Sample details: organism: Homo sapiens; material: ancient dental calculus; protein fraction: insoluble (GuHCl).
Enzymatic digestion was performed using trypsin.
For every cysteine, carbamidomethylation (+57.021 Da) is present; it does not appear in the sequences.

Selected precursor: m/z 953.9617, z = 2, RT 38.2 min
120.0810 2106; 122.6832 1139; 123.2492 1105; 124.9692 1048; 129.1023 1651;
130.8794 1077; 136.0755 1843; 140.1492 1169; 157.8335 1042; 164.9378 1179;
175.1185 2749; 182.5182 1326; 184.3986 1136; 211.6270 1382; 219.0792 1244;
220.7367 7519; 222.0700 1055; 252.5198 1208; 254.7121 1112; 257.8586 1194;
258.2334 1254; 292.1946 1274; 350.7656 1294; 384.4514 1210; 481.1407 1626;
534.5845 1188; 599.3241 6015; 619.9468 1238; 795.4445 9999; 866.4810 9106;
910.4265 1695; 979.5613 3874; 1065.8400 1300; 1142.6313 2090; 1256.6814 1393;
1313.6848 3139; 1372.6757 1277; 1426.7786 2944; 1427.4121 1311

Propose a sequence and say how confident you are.
MSDM(ox)LGNYIAPVPAQQR
Conf.: 95%

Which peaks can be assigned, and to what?
y1+ (175.1185), y5+ (599.3241), y7+ (795.4445), y8+ (866.4810), y9+ (979.5613), y10+ (1142.6313), y11+ (1256.6814), y12+ (1313.6848), y13+ (1426.7786), b2+ (219.0792), b4+ (481.1407), immonium Y (136.0755)

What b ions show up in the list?
b2 and b4.

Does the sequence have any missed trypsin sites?
None present.

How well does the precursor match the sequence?
Against the calculated m/z of 953.9611, the error is +0.6 ppm.

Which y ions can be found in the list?
y1, y5, y7, y8, y9, y10, y11, y12 and y13.